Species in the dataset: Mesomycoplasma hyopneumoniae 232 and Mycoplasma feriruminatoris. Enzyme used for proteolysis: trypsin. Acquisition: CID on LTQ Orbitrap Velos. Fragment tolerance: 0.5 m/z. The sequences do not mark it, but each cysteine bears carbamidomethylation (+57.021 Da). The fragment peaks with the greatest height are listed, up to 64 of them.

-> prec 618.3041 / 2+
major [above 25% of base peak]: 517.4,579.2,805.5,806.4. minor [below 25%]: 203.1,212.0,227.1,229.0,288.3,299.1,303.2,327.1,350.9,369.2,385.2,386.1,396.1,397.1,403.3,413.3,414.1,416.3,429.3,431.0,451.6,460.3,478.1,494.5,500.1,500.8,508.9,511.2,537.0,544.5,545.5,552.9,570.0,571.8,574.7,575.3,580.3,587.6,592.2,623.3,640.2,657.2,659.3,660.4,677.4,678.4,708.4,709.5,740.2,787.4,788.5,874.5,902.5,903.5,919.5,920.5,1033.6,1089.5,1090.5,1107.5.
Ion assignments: b2 at 203.1, b3-H2O at 299.1, y2 at 303.2, y6(2+) at 403.3, b4-NH3 at 414.1, y3 at 416.3, b4 at 431.0, y7(2+) at 460.3, b5-NH3 at 511.2, y8(2+) at 517.4, y9(2+) at 574.7, y4 at 579.2, y4 M+1 at 580.3, b6-NH3 at 640.2, b6 at 657.2, y5 at 708.4, y5 M+1 at 709.5, y6-H2O at 787.4, y6 at 805.5, y6 M+1 at 806.4, y7-NH3 at 902.5, y7-NH3 M+1 at 903.5, y7 at 919.5, y7 M+1 at 920.5, b9 at 1089.5, b9 M+1 at 1090.5
Top hit: SDNNPEYLRK (99%)
Modified residues: none
Precursor error: -0.5 ppm
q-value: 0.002
Neutral mass: 1234.594 Da